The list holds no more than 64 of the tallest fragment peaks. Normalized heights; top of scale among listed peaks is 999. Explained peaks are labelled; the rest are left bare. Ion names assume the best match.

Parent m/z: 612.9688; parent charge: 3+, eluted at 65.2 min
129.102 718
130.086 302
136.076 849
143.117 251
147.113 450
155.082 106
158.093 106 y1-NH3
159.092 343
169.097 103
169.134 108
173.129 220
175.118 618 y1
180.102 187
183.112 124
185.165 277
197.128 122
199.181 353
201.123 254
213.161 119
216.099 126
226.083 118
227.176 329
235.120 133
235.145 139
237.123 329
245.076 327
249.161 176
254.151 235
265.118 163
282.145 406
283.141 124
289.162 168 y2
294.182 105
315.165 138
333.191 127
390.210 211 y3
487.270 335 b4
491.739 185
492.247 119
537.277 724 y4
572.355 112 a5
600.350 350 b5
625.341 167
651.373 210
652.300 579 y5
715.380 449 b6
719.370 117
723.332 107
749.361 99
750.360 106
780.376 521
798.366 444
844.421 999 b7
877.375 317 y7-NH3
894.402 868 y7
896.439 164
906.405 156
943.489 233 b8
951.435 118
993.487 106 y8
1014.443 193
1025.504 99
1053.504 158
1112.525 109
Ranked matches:
  MK[+57.0215]GLIDEVNQDFTNR (doubtful)
  [+57.0215]-MKGLIDEVNQDFTNR (doubtful)
  M[+57.0215]KGLIDEVNQDFTNR (doubtful)
Observed mass: 1835.885 Da

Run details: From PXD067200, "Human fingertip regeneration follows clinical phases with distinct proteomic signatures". The biological source of the sample is Homo sapiens. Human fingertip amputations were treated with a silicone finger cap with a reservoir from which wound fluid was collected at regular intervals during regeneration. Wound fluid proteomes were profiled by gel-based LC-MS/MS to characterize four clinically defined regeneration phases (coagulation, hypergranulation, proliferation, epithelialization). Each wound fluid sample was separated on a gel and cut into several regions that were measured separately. Cleaved with trypsin. MS used: Q Exactive HF.